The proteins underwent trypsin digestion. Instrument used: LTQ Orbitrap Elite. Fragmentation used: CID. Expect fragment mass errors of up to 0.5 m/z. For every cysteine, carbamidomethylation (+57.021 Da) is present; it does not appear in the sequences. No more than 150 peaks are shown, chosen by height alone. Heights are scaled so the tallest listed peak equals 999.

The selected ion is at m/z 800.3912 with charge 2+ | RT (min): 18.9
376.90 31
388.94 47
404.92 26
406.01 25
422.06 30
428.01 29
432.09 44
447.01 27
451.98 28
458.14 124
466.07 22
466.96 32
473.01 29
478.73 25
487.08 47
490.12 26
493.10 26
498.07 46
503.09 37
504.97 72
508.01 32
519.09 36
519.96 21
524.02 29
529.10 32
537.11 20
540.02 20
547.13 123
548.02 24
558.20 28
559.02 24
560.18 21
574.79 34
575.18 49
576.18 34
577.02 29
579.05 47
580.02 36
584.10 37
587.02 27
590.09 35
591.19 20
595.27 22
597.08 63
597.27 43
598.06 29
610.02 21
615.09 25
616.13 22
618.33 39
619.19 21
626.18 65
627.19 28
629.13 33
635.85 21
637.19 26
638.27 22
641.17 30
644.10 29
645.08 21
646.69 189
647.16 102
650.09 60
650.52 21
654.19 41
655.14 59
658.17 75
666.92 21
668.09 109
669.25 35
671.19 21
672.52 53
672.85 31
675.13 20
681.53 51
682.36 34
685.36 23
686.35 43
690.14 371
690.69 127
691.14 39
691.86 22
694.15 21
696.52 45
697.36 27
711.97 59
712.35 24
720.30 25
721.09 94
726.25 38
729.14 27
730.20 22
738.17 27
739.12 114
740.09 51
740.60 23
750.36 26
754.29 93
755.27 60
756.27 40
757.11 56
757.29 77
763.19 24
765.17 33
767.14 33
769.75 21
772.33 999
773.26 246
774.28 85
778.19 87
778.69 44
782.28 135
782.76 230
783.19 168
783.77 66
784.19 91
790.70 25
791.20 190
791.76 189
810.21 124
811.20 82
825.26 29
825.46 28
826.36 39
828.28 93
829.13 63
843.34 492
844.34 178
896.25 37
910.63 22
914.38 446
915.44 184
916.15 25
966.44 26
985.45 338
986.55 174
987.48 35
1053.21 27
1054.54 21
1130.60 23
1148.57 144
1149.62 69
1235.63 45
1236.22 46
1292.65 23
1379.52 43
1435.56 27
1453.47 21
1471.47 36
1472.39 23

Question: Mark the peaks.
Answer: 490.12 (y4) | 547.13 (y5 +G) | 772.33 (y7 +PQ) | 843.34 (y8 +A) | 914.38 (y9 +A) | 458.14 (y9^2+) | 985.45 (y10 +A) | 1148.57 (y11 +Y) | 1235.63 (y12 +S) | 1292.65 (y13 +G) | 646.69 (y13^2+) | 690.14 (y14^2+ +S) | 451.98 (b5) | 615.09 (b6 +Y) | 757.29 (b8 +AA) | 828.28 (b9 +A) | 754.29 (y7-18) | 826.36 (y8-17) | 597.08 (b6-18) | 668.09 (b7-18) | 739.12 (b8-18) | 810.21 (b9-18) | 1435.56 (b15-18) | 791.20 (precursor-18^2+) | 548.02 (y5 13C) | 669.25 (b7-18 13C) | 740.09 (b8-18 13C) | 773.26 (y7 13C) | 811.20 (b9-18 13C) | 829.13 (b9 13C) | 844.34 (y8 13C) | 915.44 (y9 13C) | 986.55 (y10 13C) | 1149.62 (y11 13C)

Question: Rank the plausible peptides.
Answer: GYSGSYAAAPQGTNKK (0.99)

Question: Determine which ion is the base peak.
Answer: m/z 772.33 = y7; the last 7 residues (PQGTNKK), charge 1+.

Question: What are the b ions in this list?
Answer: b5, b6, b8 and b9.

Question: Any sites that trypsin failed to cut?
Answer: 1, on the C-terminal side of K15.